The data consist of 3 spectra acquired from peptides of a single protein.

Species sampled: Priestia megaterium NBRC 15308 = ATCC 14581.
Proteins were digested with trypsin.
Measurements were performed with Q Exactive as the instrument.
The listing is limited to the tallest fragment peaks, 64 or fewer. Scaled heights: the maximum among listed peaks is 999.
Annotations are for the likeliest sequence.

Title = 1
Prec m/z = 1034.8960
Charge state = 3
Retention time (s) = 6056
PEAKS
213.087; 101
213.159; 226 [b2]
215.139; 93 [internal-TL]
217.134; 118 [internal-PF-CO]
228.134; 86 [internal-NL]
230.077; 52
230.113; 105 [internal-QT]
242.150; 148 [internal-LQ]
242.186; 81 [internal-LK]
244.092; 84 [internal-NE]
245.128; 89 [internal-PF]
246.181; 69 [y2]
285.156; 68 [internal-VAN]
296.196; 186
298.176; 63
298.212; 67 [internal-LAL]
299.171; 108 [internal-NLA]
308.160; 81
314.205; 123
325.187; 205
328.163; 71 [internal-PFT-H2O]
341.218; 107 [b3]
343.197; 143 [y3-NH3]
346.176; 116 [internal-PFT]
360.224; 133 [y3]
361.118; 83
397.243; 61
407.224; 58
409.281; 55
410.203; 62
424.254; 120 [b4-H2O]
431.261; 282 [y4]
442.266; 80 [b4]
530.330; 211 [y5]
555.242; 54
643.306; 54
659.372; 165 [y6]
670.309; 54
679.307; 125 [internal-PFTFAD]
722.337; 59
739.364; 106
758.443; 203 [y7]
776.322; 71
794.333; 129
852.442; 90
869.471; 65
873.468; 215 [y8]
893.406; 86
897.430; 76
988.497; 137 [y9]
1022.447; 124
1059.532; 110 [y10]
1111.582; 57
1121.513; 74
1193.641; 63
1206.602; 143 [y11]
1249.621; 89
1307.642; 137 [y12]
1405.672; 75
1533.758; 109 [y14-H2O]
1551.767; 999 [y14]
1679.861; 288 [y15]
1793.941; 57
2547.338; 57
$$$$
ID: VLQTLTNENLALLKPFTFADDVEVANVK (99%)

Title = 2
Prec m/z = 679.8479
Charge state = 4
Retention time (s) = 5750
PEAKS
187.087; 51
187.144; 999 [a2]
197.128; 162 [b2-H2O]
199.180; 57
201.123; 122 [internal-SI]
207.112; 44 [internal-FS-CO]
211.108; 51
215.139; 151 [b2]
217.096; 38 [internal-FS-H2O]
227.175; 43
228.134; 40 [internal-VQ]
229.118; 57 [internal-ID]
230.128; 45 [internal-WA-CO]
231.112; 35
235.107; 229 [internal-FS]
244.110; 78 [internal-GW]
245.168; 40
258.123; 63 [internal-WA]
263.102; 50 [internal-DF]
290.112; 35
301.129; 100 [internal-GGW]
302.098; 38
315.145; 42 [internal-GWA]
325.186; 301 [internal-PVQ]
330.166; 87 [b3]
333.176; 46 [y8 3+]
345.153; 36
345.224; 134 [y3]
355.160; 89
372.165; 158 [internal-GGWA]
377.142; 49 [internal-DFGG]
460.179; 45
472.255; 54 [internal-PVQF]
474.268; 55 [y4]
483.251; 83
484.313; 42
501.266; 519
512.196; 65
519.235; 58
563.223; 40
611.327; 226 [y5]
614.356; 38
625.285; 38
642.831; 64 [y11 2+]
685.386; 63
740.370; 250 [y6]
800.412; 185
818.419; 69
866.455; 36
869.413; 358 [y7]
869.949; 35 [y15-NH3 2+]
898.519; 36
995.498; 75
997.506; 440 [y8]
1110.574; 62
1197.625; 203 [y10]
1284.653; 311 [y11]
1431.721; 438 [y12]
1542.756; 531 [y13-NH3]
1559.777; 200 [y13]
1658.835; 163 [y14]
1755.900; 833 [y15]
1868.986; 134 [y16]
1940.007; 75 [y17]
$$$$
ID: TIDFGGWALPVQFSSIKEEHEAVR (99%)

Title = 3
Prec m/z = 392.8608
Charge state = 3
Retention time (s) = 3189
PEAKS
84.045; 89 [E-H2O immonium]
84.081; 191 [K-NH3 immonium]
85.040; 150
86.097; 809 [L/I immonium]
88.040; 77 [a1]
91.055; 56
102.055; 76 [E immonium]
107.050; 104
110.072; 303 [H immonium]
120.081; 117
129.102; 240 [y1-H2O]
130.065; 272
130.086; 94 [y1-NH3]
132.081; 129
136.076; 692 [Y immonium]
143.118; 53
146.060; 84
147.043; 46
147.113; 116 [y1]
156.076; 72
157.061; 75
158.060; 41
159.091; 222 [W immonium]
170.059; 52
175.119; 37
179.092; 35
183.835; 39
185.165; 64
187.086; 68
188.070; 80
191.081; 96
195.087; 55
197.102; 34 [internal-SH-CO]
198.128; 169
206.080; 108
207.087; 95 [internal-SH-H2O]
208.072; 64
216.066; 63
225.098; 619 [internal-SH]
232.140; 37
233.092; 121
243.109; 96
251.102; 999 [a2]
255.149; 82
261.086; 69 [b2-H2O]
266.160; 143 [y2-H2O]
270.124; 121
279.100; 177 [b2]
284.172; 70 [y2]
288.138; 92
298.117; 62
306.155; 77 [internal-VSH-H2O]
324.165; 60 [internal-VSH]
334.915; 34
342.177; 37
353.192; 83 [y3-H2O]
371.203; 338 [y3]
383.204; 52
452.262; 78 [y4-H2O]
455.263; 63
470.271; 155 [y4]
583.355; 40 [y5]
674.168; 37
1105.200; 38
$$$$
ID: DYEWLVSHK (99%)

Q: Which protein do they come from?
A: Aminomethyltransferase (gcvT, A0A0B6ASH0).

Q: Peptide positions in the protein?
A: TIDFGGWALPVQFSSIKEEHEAVR (21-44), DYEWLVSHK (123-131), VLQTLTNENLALLKPFTFADDVEVANVK (157-184).

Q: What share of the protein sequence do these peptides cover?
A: 61 of its 366 residues (17%).